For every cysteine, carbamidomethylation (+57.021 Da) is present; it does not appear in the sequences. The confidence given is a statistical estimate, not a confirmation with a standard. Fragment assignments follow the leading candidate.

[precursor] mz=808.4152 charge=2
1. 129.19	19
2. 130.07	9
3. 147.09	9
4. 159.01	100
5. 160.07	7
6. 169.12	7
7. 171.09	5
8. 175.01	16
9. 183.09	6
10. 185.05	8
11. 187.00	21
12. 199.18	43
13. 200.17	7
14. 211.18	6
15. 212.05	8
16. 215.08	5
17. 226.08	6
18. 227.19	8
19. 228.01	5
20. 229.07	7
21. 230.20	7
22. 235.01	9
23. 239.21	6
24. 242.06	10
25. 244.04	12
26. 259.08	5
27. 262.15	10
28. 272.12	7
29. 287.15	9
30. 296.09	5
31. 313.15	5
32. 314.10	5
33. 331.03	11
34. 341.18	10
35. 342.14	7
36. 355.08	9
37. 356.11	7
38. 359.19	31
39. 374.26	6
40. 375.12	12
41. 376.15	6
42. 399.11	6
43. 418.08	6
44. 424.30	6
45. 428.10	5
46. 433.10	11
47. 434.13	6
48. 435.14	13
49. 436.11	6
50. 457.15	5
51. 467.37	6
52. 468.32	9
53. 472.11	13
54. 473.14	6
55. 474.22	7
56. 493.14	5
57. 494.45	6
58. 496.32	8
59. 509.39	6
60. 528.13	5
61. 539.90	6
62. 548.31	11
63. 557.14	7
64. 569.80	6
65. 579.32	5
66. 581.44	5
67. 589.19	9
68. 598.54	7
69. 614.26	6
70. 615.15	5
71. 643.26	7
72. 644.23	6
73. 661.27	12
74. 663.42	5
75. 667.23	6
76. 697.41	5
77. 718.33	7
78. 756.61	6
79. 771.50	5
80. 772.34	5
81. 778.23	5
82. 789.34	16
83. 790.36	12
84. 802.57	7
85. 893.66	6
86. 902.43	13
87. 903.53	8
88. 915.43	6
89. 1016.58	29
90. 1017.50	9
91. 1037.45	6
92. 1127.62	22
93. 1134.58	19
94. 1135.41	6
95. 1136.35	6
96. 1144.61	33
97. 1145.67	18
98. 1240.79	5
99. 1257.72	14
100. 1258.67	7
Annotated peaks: 159.01 imm W, 1144.61 y9, 359.19 b3, 1016.58 y8, 1127.62 y9-NH3, 1145.67 y9 M+1, 175.01 y1, 789.34 y6, 1257.72 y10, 435.14 y3, 472.11 b4, 902.43 y7, 661.27 y5, 331.03 a3, 548.31 y4, 341.18 b3-H2O, 287.15 y2-NH3, 1017.50 y8 M+1, 903.53 y7 M+1, 643.26 y5-H2O, 1258.67 y10 M+1, 418.08 y3-NH3
Best candidate: DGWIQNLQLLMER
Assignment confidence: confident
Molecular formula: C71H114N20O21S | Intensity explained: 41% | Bonds covered: 9 of 12 | Protein match: Tuberin (Tsc2, P49816) | Residues: 439-451 | Precursor neutral mass: 1614.816 Da | Residues whose order the peaks leave open: D1-W3, M11-E12

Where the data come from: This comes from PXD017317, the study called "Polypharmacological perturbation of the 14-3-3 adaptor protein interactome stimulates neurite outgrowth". The material is from Rattus norvegicus. Conditions of this sample: material: cortical neuron lysate; time: 7 days in vitro; extract: GST-14-3-3 epsilon pull-down. Digestion: trypsin. Instrument | Orbitrap Fusion. The fragment scans are low resolution (about ±0.5 m/z).